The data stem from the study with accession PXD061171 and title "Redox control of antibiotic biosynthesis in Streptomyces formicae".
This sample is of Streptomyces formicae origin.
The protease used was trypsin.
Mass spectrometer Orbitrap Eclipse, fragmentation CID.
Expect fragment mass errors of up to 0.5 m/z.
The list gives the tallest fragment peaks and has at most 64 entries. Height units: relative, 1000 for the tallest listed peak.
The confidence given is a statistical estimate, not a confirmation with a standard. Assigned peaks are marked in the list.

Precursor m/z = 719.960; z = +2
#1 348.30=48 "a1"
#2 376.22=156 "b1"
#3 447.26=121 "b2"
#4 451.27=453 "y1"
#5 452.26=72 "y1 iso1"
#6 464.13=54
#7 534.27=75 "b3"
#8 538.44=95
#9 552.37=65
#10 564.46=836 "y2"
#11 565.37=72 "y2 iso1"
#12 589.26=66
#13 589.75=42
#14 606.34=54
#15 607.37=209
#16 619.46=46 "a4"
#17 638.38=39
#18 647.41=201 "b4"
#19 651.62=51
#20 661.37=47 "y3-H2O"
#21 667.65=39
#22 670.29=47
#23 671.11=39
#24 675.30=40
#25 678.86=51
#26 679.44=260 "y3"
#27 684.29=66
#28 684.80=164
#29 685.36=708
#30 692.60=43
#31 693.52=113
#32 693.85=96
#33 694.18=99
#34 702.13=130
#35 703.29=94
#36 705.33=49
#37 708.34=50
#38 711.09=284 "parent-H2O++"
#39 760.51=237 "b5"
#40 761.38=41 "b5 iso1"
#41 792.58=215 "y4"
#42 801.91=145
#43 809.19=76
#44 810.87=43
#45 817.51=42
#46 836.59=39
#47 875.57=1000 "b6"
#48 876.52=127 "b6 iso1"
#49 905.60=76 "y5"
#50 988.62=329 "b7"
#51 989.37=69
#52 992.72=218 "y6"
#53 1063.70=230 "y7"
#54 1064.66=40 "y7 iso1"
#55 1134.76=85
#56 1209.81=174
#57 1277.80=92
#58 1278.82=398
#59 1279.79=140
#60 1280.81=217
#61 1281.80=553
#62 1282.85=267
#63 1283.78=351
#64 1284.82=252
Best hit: [TMTpro]-AASLLDIK[TMTpro] (prob. 99%)
Formula: C53[13C]14H117N11[15N]4O18 | Share of listed intensity explained: 49% | Backbone bonds with an ion: 7 of 7 | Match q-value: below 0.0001 | Precursor neutral mass: 1437.905 Da | Order taken from the database: none